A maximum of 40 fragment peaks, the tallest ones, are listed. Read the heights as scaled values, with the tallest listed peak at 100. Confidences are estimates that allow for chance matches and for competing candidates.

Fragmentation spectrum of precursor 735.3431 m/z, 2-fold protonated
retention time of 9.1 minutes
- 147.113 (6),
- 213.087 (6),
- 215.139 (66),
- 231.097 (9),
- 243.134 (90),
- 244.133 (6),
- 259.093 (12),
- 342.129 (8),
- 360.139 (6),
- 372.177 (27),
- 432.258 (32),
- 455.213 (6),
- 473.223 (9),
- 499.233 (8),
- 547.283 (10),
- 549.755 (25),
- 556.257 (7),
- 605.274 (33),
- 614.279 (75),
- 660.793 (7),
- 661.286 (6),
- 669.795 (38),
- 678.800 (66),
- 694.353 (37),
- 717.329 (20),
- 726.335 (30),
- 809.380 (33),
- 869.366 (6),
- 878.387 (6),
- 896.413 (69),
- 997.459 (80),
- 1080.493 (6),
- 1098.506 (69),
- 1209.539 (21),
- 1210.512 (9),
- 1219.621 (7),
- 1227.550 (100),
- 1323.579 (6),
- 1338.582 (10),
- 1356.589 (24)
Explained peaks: 147.113 -> y1+, 432.258 -> y3+, 547.283 -> y4+, 694.353 -> y5+, 809.380 -> y6+, 896.413 -> y7+, 997.459 -> y8+, 499.233 -> y8++, 1098.506 -> y9+, 549.755 -> y9++, 1227.550 -> y10+, 614.279 -> y10++, 1356.589 -> y11+, 678.800 -> y11++, 243.134 -> b2+, 372.177 -> b3+, 473.223 -> b4+, 1323.579 -> b11+, 1080.493 -> y9-H2O+, 1209.539 -> y10-H2O+, 605.274 -> y10-H2O++, 1338.582 -> y11-H2O+, 669.795 -> y11-H2O++, 455.213 -> b4-H2O+, 556.257 -> b5-H2O+, 215.139 -> a2+, 726.335 -> prec-H2O++, 213.087 -> int. ET-H2O, 231.097 -> int. ET, 259.093 -> int. EE, 342.129 -> int. EET-H2O, 360.139 -> int. EET
Ranking:
  IEETTSDFDREK	secure, 99%
Chemical formula: C61H96N16O26
Matched intensity: 94%
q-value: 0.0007
Residues whose order the peaks leave open: R10-E11

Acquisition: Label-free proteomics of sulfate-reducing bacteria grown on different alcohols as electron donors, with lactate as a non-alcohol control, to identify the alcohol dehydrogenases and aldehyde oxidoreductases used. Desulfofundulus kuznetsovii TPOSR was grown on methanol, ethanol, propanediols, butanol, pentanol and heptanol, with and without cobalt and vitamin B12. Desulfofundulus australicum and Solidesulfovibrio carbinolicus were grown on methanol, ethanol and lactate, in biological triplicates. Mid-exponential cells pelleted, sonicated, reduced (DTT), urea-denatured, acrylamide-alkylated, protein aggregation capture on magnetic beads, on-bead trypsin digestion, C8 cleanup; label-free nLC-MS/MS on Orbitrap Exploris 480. Conditions of this sample: organism: Desulfofundulus kuznetsovii; strain: TPOSR; material: cells; genotype: wild type; treatment: electron donor: butanol; dose: 5 mM; medium: sulfate basal medium with cobalt and vitamin B12; time: mid-exponential phase; setting: 55 °C. Proteolysis was carried out with trypsin. Mass spectrometer: Orbitrap Exploris 480. Fragmentation method: HCD.